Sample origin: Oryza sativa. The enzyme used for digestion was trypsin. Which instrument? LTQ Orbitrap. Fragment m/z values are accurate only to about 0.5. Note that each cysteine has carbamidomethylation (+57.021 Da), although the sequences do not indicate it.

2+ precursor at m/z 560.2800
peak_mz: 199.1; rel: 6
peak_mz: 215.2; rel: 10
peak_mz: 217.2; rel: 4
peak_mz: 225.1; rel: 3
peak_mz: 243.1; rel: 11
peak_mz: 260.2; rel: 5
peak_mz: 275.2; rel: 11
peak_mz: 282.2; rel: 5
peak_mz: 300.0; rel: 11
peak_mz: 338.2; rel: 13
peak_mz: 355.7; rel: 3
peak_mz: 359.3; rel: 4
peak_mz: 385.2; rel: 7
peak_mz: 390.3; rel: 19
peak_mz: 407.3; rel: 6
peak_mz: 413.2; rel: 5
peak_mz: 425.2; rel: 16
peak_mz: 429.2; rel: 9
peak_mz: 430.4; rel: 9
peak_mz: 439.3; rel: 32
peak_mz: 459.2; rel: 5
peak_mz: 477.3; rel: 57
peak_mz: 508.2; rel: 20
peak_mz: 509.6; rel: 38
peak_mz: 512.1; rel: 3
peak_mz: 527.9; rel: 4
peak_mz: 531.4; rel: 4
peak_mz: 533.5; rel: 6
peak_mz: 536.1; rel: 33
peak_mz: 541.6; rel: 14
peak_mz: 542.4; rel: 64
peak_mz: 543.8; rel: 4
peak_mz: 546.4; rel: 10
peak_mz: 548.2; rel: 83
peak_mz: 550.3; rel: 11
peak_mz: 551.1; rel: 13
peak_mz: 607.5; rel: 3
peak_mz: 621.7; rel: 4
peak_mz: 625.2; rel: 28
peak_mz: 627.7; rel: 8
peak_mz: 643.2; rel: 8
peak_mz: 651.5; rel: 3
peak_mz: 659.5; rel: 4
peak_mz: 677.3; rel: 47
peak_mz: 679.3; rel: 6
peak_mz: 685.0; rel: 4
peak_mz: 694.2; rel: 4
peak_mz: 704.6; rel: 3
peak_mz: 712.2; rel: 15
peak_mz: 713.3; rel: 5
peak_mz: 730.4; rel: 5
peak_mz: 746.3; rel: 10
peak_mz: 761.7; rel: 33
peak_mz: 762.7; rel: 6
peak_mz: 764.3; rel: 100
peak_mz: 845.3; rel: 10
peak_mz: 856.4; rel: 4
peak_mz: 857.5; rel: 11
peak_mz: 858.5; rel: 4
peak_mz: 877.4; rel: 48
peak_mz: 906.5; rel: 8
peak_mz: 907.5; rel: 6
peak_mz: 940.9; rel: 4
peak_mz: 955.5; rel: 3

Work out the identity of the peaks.
215.2 → a2
225.1 → b2-H2O
243.1 → b2
275.2 → y2
338.2 → b3-H2O
390.3 → y3
425.2 → b4-H2O
439.3 → y8²⁺
459.2 → y4-H2O
477.3 → y4
548.2 → y5
551.1 → p-H2O²⁺
625.2 → b6-H2O
643.2 → b6
677.3 → y6
730.4 → b7
746.3 → y7-H2O
764.3 → y7
845.3 → b8
877.4 → y8
955.5 → b9-H2O

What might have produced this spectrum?
EILSEASDQK
ID confidence: near certain, 99%

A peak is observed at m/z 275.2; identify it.
The ion at m/z 275.2 is y2, corresponding to the last 2 residues (QK), charge 1+.

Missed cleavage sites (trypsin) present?
Zero.

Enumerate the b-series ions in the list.
b2, b6, b7 and b8.